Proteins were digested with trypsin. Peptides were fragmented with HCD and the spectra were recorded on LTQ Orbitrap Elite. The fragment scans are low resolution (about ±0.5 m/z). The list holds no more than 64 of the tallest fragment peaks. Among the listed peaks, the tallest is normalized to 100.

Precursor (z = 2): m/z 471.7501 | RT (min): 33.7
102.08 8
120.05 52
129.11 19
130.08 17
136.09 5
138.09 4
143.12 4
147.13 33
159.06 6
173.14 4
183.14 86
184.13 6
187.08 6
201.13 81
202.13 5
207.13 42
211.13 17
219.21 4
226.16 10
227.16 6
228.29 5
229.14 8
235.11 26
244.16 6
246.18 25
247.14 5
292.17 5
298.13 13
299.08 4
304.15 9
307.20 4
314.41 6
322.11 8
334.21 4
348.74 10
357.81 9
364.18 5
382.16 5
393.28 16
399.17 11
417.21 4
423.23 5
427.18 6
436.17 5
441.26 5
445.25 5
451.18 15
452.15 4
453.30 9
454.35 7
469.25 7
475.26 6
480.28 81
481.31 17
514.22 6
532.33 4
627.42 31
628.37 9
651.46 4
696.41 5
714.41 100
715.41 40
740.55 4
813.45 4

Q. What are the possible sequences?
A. EVSFSFVK
Conf.: 99%

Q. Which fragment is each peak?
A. 147.13 y1 | 246.18 y2 | 393.28 y3 | 480.28 y4 | 627.42 y5 | 714.41 y6 | 357.81 y6++ | 813.45 y7 | 229.14 b2 | 129.11 y1-H2O | 696.41 y6-H2O | 348.74 y6-H2O++ | 211.13 b2-H2O | 298.13 b3-H2O | 445.25 b4-H2O | 532.33 b5-H2O | 102.08 a1 | 201.13 a2 | 120.05 Imm-F | 481.31 y4 isotope | 628.37 y5 isotope | 715.41 y6 isotope

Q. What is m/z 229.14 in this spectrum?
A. m/z 229.14 corresponds to b2, i.e. the first 2 residues (EV), charge 1+.

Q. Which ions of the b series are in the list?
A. b2.